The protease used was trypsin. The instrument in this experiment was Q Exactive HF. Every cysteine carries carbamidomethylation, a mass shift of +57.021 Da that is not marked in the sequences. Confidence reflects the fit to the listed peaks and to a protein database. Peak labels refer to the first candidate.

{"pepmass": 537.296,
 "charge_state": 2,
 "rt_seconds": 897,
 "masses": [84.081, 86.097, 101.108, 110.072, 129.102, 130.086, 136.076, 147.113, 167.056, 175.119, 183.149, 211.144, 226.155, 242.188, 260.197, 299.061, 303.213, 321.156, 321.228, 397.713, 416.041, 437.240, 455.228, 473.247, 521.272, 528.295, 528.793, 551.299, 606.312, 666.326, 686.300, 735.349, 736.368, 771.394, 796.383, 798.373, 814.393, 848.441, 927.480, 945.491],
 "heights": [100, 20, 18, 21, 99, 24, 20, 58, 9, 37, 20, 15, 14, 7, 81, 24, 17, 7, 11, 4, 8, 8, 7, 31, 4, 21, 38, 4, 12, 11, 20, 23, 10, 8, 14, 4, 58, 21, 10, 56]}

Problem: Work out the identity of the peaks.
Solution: 147.113: y1 +K, 260.197: y2 +L, 606.312: y6, 735.349: y7 +E, 848.441: y8 +L, 945.491: y9 +P, 473.247: y9^2+, 226.155: b2 +KP, 814.393: b8, 927.480: b9 +L, 129.102: y1-H2O, 130.086: y1-NH3, 242.188: y2-H2O, 321.228: b3-H2O, 796.383: b8-H2O, 101.108: a1, 528.295: prec-H2O^2+, 183.149: internal-PL-CO, 211.144: internal-PL, 84.081: imm. K-NH3, 86.097: imm. L/I

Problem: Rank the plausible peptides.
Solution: KPLEGSSDLK [0.99]

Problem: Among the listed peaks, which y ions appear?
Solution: y1, y2, y6, y7, y8 and y9.

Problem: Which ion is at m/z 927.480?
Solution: For m/z 927.480, the assignment is b9: the first 9 residues (KPLEGSSDL), charge 1+.

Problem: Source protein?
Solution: Apolipophorins (100120378, A0A7M7G5E8), residues 3284 to 3293.

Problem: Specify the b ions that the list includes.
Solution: b2, b8 and b9.